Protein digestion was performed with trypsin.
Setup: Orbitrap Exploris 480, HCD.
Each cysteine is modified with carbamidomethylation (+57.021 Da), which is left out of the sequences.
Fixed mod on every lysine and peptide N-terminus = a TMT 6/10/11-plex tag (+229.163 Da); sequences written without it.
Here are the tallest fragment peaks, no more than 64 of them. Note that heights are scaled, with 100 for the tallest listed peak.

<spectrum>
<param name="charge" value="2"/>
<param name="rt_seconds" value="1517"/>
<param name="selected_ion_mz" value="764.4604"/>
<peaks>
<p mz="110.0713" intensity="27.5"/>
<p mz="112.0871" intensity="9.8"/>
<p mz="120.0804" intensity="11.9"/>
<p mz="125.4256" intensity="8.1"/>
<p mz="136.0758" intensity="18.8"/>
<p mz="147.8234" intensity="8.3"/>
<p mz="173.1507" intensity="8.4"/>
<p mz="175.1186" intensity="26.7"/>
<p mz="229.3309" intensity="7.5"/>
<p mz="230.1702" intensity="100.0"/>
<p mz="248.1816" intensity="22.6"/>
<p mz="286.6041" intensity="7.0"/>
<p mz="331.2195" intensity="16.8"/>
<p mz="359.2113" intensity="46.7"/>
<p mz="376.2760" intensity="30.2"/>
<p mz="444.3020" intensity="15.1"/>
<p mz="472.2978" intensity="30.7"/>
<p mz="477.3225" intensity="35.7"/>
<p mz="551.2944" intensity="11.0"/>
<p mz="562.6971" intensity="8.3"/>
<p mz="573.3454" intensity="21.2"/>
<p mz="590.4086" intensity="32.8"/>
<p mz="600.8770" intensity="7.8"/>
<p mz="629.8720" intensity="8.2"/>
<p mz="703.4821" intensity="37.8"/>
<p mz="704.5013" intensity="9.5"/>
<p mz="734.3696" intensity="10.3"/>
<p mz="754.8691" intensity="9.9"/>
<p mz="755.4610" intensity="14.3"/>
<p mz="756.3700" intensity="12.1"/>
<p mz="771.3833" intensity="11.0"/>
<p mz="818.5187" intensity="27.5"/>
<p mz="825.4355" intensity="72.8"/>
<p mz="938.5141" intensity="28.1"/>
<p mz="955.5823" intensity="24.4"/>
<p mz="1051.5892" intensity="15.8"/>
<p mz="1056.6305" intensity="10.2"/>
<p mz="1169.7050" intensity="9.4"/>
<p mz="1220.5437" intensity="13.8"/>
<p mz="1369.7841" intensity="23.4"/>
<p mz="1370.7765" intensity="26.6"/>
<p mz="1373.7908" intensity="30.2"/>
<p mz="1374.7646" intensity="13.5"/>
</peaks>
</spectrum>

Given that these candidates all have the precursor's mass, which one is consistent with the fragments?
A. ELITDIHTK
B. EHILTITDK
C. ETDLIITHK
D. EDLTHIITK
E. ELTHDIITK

Selected: E, ELTHDIITK.

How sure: 99%
Fragment assignments: 110.0713 = imm H; 230.1702 = intact tag; 331.2195 = a1; 359.2113 = b1; 376.2760 = y1; 444.3020 = a2; 472.2978 = b2; 477.3225 = y2; 573.3454 = b3; 590.4086 = y3; 703.4821 = y4; 755.4610 = parent-H2O^2; 818.5187 = y5; 825.4355 = b5; 938.5141 = b6; 955.5823 = y6; 1051.5892 = b7; 1056.6305 = y7; 1169.7050 = y8